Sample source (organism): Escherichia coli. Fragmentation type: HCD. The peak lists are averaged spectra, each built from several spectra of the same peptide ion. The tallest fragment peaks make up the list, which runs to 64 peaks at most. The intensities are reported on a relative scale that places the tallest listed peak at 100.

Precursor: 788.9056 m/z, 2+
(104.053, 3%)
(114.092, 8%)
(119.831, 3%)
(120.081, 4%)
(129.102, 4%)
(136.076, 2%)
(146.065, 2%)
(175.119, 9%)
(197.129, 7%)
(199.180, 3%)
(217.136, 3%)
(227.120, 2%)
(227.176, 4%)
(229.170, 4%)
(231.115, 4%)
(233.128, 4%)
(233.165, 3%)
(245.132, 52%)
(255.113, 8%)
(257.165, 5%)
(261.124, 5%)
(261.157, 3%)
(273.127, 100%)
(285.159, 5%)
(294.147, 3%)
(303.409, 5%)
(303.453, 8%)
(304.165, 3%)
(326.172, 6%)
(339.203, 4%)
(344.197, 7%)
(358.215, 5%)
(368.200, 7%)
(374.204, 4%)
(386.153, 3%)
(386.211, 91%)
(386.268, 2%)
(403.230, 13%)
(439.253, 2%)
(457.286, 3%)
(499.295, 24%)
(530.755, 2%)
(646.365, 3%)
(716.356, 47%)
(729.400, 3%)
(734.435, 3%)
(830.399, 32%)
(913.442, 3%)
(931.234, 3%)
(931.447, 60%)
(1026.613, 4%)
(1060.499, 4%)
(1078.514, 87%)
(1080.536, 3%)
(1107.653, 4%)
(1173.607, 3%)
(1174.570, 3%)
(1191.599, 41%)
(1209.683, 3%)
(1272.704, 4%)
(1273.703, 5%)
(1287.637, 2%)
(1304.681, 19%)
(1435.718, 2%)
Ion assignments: {"104.05": "imm M", "114.09": "a1", "120.08": "imm F", "175.12": "y1", "199.18": "internal LL-CO", "227.18": "internal LL", "233.17": "internal LF-CO", "245.13": "a2", "255.11": "b2-H2O", "261.16": "internal LF", "273.13": "b2", "304.17": "y2", "358.22": "a3", "368.20": "b3-H2O", "386.21": "b3", "403.23": "y3", "499.30": "b4", "530.76": "y9-H2O^2+", "646.37": "b5", "716.36": "y6", "729.40": "b6-H2O", "830.40": "y7", "913.44": "y8-H2O", "931.45": "y8", "1060.50": "y9-H2O", "1078.51": "y9", "1174.57": "b10", "1191.60": "y10", "1304.68": "y11", "1435.72": "y12"}
Proposed peptides:
#1 [Acetyl]-VMLLFTNPTDVER | 99%
Monoisotopic mass: 1575.7967 Da; Intensity explained: 83%; Cleavages seen: 10 of 12; Species: Escherichia coli